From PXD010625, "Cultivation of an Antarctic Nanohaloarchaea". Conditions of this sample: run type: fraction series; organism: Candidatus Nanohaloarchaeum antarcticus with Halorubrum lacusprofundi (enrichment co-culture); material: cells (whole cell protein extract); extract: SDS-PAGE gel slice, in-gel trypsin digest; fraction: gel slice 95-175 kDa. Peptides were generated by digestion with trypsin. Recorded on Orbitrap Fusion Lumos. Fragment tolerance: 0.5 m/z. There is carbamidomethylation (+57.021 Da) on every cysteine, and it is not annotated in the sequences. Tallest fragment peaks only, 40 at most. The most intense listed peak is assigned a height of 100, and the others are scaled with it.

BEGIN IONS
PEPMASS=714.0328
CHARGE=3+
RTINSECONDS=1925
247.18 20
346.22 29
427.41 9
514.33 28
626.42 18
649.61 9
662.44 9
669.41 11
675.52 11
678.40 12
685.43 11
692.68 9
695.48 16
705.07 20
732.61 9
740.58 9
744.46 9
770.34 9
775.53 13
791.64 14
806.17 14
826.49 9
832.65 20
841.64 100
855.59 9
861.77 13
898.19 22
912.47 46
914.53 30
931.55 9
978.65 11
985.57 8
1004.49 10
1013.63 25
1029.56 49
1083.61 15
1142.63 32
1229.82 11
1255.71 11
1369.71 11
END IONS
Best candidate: VM[+15.9949]VIPSQNLETPHFEVQR
Reliability: 0.99
Close rivals: n/a
Modifications: oxidation on M2
Chemical formula: C94H150N26O29S
Monoisotopic mass: 2139.0783 Da
Intensity explained: 51%
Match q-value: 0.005
Residues the ladder does not order: V1-M2, P5-Q7, P12-H13, F14-R18
Ions assigned:
841.64  y14(2+)
912.47  y7
1142.63  y9
346.22  b3
514.33  y4-NH3
1013.63  y8
898.19  y15(2+)
832.65  y14-H2O(2+)
247.18  b2
678.40  y5
1369.71  y11
1255.71  y10
685.43  y11(2+)
740.58  y12-H2O(2+)